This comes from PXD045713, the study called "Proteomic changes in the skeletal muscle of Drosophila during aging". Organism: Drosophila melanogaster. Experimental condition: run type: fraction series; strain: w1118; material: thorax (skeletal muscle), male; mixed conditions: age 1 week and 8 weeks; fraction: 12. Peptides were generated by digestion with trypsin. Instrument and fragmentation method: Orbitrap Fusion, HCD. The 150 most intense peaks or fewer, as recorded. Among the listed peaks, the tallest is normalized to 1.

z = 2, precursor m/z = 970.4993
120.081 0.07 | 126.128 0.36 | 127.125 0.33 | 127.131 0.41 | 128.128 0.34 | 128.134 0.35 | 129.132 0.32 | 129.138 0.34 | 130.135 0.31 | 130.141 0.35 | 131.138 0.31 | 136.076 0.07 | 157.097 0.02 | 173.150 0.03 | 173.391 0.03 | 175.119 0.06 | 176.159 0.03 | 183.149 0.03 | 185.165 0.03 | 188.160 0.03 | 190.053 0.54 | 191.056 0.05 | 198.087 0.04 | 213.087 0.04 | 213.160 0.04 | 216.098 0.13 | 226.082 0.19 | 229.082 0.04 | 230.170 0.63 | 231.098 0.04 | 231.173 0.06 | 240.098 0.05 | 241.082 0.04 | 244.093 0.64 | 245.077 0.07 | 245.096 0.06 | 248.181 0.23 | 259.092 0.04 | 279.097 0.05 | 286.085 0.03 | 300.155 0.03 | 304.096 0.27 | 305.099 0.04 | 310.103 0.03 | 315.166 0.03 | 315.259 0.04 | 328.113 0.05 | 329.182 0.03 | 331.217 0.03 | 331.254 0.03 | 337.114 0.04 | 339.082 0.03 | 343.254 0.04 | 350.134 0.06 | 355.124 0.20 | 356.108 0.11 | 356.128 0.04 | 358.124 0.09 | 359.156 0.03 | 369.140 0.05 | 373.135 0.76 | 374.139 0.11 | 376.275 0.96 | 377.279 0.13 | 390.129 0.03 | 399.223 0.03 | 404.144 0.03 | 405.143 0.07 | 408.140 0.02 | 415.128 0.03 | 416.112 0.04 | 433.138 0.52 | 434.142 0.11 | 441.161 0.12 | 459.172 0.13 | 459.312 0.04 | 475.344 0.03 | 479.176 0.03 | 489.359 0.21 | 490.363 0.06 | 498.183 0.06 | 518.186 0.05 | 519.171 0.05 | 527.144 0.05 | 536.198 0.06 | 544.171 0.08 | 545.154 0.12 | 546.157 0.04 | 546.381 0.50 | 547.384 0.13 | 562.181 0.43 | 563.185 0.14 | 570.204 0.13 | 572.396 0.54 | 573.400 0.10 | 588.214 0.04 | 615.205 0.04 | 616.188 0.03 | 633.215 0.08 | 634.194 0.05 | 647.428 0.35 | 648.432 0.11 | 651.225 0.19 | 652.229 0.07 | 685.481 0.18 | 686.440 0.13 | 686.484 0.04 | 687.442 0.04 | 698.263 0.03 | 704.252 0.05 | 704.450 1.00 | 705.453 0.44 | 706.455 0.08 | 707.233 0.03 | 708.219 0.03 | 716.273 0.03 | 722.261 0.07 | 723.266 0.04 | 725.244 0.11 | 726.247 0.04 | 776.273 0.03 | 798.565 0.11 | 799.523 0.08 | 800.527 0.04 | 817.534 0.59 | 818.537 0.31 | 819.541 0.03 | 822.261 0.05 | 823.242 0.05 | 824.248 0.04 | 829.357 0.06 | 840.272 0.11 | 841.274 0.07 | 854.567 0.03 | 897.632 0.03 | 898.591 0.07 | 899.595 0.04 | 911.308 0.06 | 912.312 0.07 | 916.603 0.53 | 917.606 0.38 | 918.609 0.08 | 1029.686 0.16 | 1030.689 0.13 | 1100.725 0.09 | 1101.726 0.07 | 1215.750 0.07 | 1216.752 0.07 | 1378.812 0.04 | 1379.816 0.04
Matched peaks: 376.275 (y1); 489.359 (y2); 546.381 (y3); 647.428 (y4); 704.450 (y5); 817.534 (y6); 916.603 (y7); 1029.686 (y8); 1100.725 (y9); 1215.750 (y10); 1378.812 (y11); 190.053 (b1); 304.096 (b2); 433.138 (b3); 562.181 (b4); 725.244 (b5); 840.272 (b6); 911.308 (b7); 686.440 (y5-H2O); 799.523 (y6-H2O); 898.591 (y7-H2O); 240.098 (b2-CH4SO); 286.085 (b2-H2O); 369.140 (b3-CH4SO); 415.128 (b3-H2O); 416.112 (b3-NH3); 498.183 (b4-CH4SO); 544.171 (b4-H2O); 545.154 (b4-NH3); 707.233 (b5-H2O); 708.219 (b5-NH3); 776.273 (b6-CH4SO); 822.261 (b6-H2O); 823.242 (b6-NH3); 405.143 (a3); 185.165 (internal IV-CO); 198.087 (internal GTG-H2O); 213.160 (internal IV); 216.098 (internal GTG); 226.082 (internal NE-H2O); 231.098 (internal EE-CO); 241.082 (internal EE-H2O); 244.093 (internal NE); 259.092 (internal EE); 279.097 (internal YD); 300.155 (internal DAI); 329.182 (internal LGTG); 350.134 (internal YDA); 355.124 (internal NEE-H2O); 373.135 (internal NEE); 390.129 (internal EYD-H2O); 399.223 (internal DAIV); 408.140 (internal EYD); 479.176 (internal EYDA); 536.198 (internal NEEY); 136.076 (Imm-Y); 230.170 (intact tag); 126.128 (reporter); 127.125 (reporter); 127.131 (reporter); 128.128 (reporter); 128.134 (reporter); 129.132 (reporter); 129.138 (reporter); 130.135 (reporter); 130.141 (reporter); 131.138 (reporter); 191.056 (b1 isotope); 231.173 (intact tag isotope); 245.096 (internal NE isotope); 305.099 (b2 isotope); 356.128 (internal NEE-H2O isotope); 374.139 (internal NEE isotope); 377.279 (y1 isotope); 434.142 (b3 isotope); 490.363 (y2 isotope); 546.157 (b4-NH3 isotope); 547.384 (y3 isotope); 563.185 (b4 isotope); 648.432 (y4 isotope); 687.442 (y5-H2O isotope); 705.453 (y5 isotope); 706.455 (y5 2nd isotope); 726.247 (b5 isotope); 800.527 (y6-H2O isotope); 818.537 (y6 isotope); 819.541 (y6 2nd isotope); 824.248 (b6-NH3 isotope); 841.274 (b6 isotope); 899.595 (y7-H2O isotope); 912.312 (b7 isotope); 917.606 (y7 isotope); 918.609 (y7 2nd isotope); 1030.689 (y8 isotope); 1101.726 (y9 isotope); 1216.752 (y10 isotope); 1379.816 (y11 isotope)
Hits:
* [Acetyl]-M[Oxidation]NEEYDAIVLGTGLK[TMT6plex] | 99%
Mods: acetylation on the N-terminus, oxidation on M1 and a TMT 6/10/11-plex tag on K15 | Monoisotopic mass: 1938.9811 Da | Protein's organism: Drosophila melanogaster | Measured neutral mass: 1938.984 Da | Stretches of unproven order: none